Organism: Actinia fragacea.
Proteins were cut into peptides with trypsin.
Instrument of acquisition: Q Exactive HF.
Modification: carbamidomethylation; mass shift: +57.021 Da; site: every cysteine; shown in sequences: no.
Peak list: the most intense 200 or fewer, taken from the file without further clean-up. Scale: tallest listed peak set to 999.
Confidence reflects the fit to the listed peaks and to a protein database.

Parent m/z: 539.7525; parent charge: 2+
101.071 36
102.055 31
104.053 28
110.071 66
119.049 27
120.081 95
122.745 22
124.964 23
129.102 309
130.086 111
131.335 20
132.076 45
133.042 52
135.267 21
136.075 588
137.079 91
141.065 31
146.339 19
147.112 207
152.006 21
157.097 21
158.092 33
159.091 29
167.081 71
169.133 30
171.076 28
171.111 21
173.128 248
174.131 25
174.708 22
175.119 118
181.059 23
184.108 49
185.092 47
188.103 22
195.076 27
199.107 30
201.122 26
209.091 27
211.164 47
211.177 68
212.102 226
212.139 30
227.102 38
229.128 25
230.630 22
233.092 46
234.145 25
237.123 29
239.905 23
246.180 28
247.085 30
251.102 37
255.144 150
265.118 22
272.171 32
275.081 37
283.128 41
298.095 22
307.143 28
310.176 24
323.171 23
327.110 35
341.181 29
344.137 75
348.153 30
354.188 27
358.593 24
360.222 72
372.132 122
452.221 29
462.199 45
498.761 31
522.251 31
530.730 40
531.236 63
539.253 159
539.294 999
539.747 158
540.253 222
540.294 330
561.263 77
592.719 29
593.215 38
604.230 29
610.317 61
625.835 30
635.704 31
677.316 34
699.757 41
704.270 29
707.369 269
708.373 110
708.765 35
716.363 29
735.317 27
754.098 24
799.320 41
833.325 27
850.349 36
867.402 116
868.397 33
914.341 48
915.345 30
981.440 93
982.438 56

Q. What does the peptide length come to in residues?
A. 9 residues in total.

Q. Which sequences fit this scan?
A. PNCPSYNVK [99%]

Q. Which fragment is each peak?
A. [(129.102, "y1-H2O+"), (130.086, "y1-NH3+"), (133.042, "immonium C(cam)"), (136.075, "immonium Y"), (137.079, "immonium Y isotope"), (147.112, "y1+"), (184.108, "a2+"), (195.076, "b2-NH3+"), (212.102, "b2+"), (246.180, "y2+"), (344.137, "a3+"), (348.153, "PSY internal"), (354.188, "y6++"), (360.222, "y3+"), (372.132, "b3+"), (462.199, "PSYN internal"), (531.236, "parent-NH3++"), (539.747, "parent++"), (561.263, "PSYNV internal"), (610.317, "y5+"), (707.369, "y6+"), (708.373, "y6+ isotope"), (833.325, "b7+"), (867.402, "y7+"), (981.440, "y8+"), (982.438, "y8+ isotope")]

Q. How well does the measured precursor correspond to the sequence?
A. The calculated value is m/z 539.7529, and the resulting error is -0.8 ppm.